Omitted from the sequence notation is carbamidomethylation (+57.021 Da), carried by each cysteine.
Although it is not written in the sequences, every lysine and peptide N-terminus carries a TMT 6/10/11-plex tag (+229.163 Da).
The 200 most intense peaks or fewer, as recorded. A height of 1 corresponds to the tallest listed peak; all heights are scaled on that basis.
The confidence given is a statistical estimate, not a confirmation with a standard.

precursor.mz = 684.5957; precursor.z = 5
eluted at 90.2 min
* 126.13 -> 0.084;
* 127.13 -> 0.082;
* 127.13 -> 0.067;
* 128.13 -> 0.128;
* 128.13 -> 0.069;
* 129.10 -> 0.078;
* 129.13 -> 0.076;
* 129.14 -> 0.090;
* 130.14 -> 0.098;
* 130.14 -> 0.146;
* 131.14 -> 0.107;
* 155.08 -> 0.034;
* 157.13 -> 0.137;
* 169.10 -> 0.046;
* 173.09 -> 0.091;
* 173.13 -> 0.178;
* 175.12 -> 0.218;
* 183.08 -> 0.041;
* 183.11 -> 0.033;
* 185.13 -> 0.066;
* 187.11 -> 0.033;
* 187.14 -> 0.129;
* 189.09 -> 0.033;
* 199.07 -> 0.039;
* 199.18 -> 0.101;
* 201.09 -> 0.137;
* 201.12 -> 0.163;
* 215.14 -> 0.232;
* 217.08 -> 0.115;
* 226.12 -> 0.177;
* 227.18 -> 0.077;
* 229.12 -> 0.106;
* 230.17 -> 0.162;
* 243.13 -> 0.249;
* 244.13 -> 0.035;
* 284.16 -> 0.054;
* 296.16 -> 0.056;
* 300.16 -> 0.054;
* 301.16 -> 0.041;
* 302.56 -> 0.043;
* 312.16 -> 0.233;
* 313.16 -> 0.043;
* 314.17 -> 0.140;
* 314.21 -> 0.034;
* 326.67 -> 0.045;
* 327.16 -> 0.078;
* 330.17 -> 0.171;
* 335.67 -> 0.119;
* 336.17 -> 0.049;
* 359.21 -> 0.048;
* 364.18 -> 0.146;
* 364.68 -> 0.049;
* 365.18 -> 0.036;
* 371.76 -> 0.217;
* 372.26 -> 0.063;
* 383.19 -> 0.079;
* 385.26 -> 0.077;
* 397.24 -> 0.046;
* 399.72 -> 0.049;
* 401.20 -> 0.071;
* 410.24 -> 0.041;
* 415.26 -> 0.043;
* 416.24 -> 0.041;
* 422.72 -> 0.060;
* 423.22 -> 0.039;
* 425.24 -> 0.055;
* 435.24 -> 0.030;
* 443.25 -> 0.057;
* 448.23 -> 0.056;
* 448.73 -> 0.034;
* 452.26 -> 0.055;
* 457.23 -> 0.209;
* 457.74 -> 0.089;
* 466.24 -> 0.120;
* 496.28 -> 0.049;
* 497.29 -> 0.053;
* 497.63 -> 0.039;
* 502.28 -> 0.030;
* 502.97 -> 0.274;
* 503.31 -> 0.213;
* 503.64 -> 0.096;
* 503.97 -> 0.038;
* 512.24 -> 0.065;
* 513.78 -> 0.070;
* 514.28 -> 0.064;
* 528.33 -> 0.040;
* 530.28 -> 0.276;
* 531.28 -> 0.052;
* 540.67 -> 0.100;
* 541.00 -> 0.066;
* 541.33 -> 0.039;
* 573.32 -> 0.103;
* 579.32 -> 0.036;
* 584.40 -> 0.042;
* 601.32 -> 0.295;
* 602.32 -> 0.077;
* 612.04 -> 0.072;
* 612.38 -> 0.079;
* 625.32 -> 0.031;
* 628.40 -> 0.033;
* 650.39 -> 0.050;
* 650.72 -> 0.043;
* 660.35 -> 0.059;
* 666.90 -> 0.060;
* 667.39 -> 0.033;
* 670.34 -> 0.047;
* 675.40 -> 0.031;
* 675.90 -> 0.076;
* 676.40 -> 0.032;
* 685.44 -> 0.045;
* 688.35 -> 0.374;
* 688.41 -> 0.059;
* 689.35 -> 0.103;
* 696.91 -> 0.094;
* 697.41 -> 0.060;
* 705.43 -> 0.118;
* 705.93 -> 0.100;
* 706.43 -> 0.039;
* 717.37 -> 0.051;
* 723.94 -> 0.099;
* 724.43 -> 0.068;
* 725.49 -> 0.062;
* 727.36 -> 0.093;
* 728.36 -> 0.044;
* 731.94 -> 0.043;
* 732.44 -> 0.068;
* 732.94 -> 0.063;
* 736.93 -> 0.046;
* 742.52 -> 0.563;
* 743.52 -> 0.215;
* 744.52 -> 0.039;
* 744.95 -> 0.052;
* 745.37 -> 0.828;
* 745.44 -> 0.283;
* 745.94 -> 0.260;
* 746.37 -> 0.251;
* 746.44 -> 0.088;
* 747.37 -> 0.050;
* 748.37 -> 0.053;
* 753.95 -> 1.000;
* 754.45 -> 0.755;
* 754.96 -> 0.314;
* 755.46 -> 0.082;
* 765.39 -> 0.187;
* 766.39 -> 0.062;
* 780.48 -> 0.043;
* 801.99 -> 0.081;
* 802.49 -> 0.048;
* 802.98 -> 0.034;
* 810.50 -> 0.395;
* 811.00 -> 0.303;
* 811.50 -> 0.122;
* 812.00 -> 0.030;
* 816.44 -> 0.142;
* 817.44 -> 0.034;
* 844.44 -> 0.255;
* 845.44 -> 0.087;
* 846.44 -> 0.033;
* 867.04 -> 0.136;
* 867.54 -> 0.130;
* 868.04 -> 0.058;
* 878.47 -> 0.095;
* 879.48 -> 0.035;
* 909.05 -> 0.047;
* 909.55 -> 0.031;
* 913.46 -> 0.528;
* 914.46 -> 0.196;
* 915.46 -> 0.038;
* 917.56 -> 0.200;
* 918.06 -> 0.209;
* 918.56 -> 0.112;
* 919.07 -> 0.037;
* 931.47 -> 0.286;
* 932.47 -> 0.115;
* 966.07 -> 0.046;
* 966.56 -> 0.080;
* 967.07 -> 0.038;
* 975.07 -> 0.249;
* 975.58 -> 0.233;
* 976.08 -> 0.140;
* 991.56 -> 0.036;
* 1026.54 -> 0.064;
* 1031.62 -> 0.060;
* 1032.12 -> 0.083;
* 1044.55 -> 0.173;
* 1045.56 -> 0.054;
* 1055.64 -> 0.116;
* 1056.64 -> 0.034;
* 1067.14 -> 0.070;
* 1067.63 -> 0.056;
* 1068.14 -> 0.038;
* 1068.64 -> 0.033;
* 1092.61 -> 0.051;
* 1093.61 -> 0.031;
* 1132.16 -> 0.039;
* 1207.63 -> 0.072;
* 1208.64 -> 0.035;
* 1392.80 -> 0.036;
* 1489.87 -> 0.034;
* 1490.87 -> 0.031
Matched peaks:
175.12 → y1
385.26 → y3
742.52 → y4
371.76 → y4++
1055.64 → y7
528.33 → y7++
705.43 → y10++
753.95 → y11++
502.97 → y11+++
810.50 → y12++
540.67 → y12+++
867.04 → y13++
917.56 → y14++
612.04 → y14+++
975.07 → y15++
650.39 → y15+++
1031.62 → y16++
1067.14 → y17++
359.21 → b1
416.24 → b2
530.28 → b3
601.32 → b4
688.35 → b5
745.37 → b6
844.44 → b7
931.47 → b8
1044.55 → b9
725.49 → y4-NH3
696.91 → y10-NH3++
1489.87 → y11-NH3
744.95 → y11-H2O++
745.44 → y11-NH3++
801.99 → y12-NH3++
909.05 → y14-NH3++
966.07 → y15-H2O++
966.56 → y15-NH3++
670.34 → b5-H2O
727.36 → b6-H2O
913.46 → b8-H2O
1026.54 → b9-H2O
502.28 → a3
573.32 → a4
660.35 → a5
717.37 → a6
816.44 → a7
157.13 → int. AL-CO
169.10 → int. VS-H2O
173.09 → int. EA-CO
173.13 → int. SL-CO
183.08 → int. EA-H2O
183.11 → int. SL-H2O
185.13 → int. AL
187.11 → int. VS
187.14 → int. TI-CO
189.09 → int. DT-CO
199.07 → int. DT-H2O
199.18 → int. LL-CO
201.09 → int. EA
201.12 → int. SL
215.14 → int. TI
217.08 → int. DT
226.12 → int. SGV-H2O
227.18 → int. LL
229.12 → int. LD
243.13 → int. LE
244.13 → int. SGV
296.16 → int. PPT
300.16 → int. ALD
312.16 → int. LDT-H2O
314.17 → int. LEA
314.21 → int. SLL
330.17 → int. LDT
401.20 → int. ALDT
443.25 → int. SLLE
452.26 → int. PPTR
230.17 → intact tag
126.13 → reporter
127.13 → reporter
127.13 → reporter
128.13 → reporter
128.13 → reporter
129.13 → reporter
129.14 → reporter
130.14 → reporter
130.14 → reporter
131.14 → reporter
313.16 → int. LDT-H2O iso1
372.26 → y4++ iso1
503.31 → y11+++ iso1
503.64 → y11+++ iso2
503.97 → y11+++ iso3
531.28 → b3 iso1
541.00 → y12+++ iso1
541.33 → y12+++ iso2
602.32 → b4 iso1
612.38 → y14+++ iso1
650.72 → y15+++ iso1
689.35 → b5 iso1
697.41 → y10-NH3++ iso1
705.93 → y10++ iso1
706.43 → y10++ iso2
728.36 → b6-H2O iso1
743.52 → y4 iso1
744.52 → y4 iso2
745.94 → y11-NH3++ iso1
746.37 → b6 iso1
746.44 → y11-NH3++ iso2
747.37 → b6 iso2
754.45 → y11++ iso1
754.96 → y11++ iso2
755.46 → y11++ iso3
802.49 → y12-NH3++ iso1
802.98 → y12-NH3++ iso2
811.00 → y12++ iso1
811.50 → y12++ iso2
812.00 → y12++ iso3
817.44 → a7 iso1
845.44 → b7 iso1
846.44 → b7 iso2
867.54 → y13++ iso1
868.04 → y13++ iso2
909.55 → y14-NH3++ iso1
914.46 → b8-H2O iso1
915.46 → b8-H2O iso2
918.06 → y14++ iso1
918.56 → y14++ iso2
919.07 → y14++ iso3
932.47 → b8 iso1
967.07 → y15-NH3++ iso1
975.58 → y15++ iso1
976.08 → y15++ iso2
1032.12 → y16++ iso1
1045.56 → b9 iso1
1056.64 → y7 iso1
1067.63 → y17++ iso1
1068.14 → y17++ iso2
1068.64 → y17++ iso3
1490.87 → y11-NH3 iso1
Match: EGNASGVSLLEALDTILPPTRPTDKPLR
Assignment confidence: confident
Mods: only the fixed ones
Calculated mass: 3417.9237 Da
Share of listed intensity explained: 83%
Cleavages seen: 21 of 27
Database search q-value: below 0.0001
Protein match: Elongation factor 1-alpha 2 (Eef1a2, P62631)
Species: Mus musculus
Measured neutral mass: 3417.942 Da
Order not shown by the fragments: L10-E11, P19-R21, P22-D24, P26-L27

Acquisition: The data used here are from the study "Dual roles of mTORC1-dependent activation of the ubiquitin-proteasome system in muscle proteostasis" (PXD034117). Organism of origin: Mus musculus. Recorded for this sample: material: skeletal muscle. Proteins were cut into peptides with trypsin. Instrument of acquisition: Q Exactive HF.